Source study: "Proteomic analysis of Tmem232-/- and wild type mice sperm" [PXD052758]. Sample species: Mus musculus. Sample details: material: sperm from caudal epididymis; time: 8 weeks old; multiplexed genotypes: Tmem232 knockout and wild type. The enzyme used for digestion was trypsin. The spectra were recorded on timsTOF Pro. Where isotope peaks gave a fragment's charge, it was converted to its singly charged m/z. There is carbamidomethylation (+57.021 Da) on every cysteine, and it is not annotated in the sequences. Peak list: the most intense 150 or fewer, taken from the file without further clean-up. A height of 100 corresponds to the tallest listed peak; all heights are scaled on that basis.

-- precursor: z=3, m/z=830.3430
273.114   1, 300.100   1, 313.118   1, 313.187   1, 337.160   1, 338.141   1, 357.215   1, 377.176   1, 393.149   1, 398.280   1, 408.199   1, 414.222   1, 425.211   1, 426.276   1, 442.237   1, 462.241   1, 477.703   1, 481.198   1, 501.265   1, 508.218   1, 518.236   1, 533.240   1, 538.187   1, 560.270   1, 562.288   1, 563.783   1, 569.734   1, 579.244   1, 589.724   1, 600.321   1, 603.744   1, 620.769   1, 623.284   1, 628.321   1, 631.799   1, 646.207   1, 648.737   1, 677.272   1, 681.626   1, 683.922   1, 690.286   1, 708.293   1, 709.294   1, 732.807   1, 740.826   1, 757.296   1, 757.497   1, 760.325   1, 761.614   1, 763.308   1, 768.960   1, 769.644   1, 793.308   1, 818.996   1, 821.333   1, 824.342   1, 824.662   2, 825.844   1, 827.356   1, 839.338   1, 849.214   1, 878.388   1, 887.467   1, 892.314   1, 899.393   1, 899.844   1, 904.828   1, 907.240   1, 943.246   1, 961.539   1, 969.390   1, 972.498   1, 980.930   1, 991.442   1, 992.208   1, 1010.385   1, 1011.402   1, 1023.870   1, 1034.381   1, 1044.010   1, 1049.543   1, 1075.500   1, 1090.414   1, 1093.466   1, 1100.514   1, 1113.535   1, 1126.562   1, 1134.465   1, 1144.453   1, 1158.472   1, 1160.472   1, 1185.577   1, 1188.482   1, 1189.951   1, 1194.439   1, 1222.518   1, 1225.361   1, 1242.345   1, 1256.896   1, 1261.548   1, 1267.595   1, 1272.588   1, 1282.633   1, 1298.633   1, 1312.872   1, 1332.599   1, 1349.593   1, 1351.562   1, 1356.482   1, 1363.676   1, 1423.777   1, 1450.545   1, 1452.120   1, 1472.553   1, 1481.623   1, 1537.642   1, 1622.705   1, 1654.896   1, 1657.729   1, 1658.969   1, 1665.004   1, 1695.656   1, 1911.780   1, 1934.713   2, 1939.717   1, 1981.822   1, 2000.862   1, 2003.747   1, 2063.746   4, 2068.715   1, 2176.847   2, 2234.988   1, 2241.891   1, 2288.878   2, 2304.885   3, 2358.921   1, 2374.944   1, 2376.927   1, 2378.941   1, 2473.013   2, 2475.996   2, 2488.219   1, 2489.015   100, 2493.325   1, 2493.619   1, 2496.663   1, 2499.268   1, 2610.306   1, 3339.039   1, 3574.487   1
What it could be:
#1 IAQLEEELEEEQGNMEAMSDR with a calcium ion in place of two protons (+37.947 Da) (unlocalised)	40%
#2 another sequence or form	60%
Measured neutral mass: 2488.007 Da
Matched peaks:
377.18  y3 +SDR
508.22  y4 +M
579.24  y5 +A
708.29  y6 +E
839.34  y7 +M
1010.39  y9 +GN
569.73  y10 2+ +Q
763.31  y13 2+ +EEE
1934.71  y16 +E(ca)EL
2063.75  y17 +E
2176.85  y18 +L
2304.89  y19 +Q
1188.48  y20 2+ +A
313.19  b3 +IAQ
426.28  b4 +L
1093.47  b9
1222.52  b10 +E
1351.56  b11 +E
1981.82  b17
273.11  y2-NH3
690.29  y6-H2O
821.33  y7-H2O
1023.87  y17-NH3 2+
1144.45  y19-NH3 2+
2358.92  y20-NH3
824.34  precursor-H2O 3+
824.66  precursor-NH3 3+
2489.02  precursor